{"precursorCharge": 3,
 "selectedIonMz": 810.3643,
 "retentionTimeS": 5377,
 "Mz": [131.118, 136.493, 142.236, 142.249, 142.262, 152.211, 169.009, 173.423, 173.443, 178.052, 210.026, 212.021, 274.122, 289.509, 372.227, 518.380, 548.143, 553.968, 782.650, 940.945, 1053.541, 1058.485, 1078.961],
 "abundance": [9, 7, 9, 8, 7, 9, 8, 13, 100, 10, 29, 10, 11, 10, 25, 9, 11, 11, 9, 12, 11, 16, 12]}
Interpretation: LC[+57.0215]PPDGESVSSELAEENNEPQK
How sure: 60%
Peaks accounted for: 372.227 (y3); 1058.485 (y9); 274.122 (b2)

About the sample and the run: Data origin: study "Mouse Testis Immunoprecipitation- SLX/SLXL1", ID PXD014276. The origin of the sample is Mus musculus. The sample was digested using trypsin. Dissociation method: HCD.